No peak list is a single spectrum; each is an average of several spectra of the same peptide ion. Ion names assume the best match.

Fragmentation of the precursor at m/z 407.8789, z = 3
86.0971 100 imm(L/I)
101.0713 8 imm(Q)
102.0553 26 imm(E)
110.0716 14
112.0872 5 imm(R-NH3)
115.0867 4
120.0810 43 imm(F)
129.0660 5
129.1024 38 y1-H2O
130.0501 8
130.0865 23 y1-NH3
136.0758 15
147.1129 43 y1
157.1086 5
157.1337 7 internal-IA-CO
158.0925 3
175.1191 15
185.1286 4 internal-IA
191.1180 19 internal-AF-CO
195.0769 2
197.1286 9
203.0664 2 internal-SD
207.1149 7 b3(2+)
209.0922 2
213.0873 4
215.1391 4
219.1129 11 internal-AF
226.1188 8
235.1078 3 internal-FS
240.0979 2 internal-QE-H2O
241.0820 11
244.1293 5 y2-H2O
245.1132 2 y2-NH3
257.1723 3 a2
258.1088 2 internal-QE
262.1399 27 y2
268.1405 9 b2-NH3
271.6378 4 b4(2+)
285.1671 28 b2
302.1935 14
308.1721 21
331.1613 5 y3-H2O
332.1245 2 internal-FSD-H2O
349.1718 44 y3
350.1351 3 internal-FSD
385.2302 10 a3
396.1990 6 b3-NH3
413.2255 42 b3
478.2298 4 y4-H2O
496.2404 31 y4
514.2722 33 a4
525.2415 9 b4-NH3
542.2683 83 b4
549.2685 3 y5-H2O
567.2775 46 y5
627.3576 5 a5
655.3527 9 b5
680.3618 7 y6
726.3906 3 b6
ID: RQQEIAFSDK 99%
Elemental formula: C52H84N16O18
Calculated mass: 1220.6149 Da
Bond coverage: 8 of 9
From protein: Lysine/arginine/ornithine-binding periplasmic protein (argT, P09551)
Protein's organism: Escherichia coli
Residues the ladder does not order: R1-Q2

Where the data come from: Sample origin: Escherichia coli. For these spectra the fragmentation method was HCD.